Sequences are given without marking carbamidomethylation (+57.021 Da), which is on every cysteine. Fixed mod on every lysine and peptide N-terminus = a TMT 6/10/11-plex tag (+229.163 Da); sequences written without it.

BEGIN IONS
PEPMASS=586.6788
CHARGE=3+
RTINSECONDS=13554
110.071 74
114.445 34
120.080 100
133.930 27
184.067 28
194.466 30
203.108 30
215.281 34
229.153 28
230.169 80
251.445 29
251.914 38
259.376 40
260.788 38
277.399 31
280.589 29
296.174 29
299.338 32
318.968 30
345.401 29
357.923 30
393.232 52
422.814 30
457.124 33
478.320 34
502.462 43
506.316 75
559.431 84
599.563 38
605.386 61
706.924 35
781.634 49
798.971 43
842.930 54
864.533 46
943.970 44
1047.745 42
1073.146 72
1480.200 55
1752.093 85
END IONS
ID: YIVFPPFVSIHPL, 90%
Elemental formula: C87[13C]4H133N16[15N]O18; Monoisotopic mass: 1757.0119 Da; Precursor mass error: +1.5 ppm; Share of listed intensity explained: 28%; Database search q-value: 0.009; Source protein: Galectin (MGAL_10B009328, A0A8B6G7F6); Residues: 152-164; Neutral mass: 1757.015 Da; Stretches of unproven order: F4-H11, P12-L13
Fragment ions: 110.071 (Imm-H), 120.080 (Imm-F), 229.153 (y2), 230.169 (tag ion), 393.232 (b1), 478.320 (a2), 506.316 (b2), 605.386 (b3)

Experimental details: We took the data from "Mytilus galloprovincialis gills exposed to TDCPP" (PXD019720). Taxonomy: Mytilus galloprovincialis. Experimental condition: run type: fraction series; material: gills; mixed conditions: control, solvent control (acetone) and TDCPP 10 µg/L at 7 and 28 days; extract: high pH reversed-phase peptide fraction; fraction: fraction 8. Peptides were produced with trypsin as the protease. MS/MS acquired on LTQ Orbitrap Elite.